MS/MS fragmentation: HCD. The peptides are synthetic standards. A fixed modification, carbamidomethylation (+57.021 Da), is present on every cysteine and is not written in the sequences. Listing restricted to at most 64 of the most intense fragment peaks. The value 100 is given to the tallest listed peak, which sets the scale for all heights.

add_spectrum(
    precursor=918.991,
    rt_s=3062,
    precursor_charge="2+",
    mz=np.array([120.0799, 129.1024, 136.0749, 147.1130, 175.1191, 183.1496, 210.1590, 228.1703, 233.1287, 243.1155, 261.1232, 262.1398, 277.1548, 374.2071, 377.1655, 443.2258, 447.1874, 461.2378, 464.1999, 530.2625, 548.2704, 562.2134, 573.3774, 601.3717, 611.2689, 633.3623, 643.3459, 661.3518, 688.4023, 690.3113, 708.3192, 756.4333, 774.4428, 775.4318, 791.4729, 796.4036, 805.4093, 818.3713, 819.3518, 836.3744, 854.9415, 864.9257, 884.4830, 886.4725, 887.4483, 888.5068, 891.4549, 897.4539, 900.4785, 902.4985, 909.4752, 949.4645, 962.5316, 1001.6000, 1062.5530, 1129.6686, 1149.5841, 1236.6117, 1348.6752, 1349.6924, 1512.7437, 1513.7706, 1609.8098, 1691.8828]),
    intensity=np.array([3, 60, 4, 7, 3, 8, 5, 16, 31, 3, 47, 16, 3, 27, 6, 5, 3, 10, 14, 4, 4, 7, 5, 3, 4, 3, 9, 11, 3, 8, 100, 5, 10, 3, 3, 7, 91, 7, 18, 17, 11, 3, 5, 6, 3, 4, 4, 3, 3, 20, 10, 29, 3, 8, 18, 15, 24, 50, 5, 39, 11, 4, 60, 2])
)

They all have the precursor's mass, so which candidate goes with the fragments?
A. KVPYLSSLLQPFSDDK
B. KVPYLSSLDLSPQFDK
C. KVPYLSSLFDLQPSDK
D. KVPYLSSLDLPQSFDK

A, that is, KVPYLSSLLQPFSDDK. Matches among the b and y ions: 23 for A, 16 for B, 16 for C and 16 for D.

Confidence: almost certain
Matched peaks:
120.0799  immonium F
129.1024  y1-H2O
136.0749  immonium Y
147.1130  y1
210.1590  b2-H2O
228.1703  b2
233.1287  int. PY-CO
261.1232  int. PY
262.1398  y2
277.1548  int. YL
374.2071  int. PYL
377.1655  y3
447.1874  int. PFSD
461.2378  int. PYLS
464.1999  y4
548.2704  int. PYLSS
562.2134  int. PFSDD
573.3774  a5
601.3717  b5
611.2689  y5
661.3518  int. PYLSSL
688.4023  b6
690.3113  y6-H2O
708.3192  y6
775.4318  b7
796.4036  y14-H2O^2+
805.4093  y14^2+
818.3713  y7-H2O
819.3518  y7-NH3
836.3744  y7
854.9415  y15^2+
888.5068  b8
949.4645  y8
1001.6000  b9
1062.5530  y9
1129.6686  b10
1149.5841  y10
1236.6117  y11
1349.6924  y12
1512.7437  y13
1609.8098  y14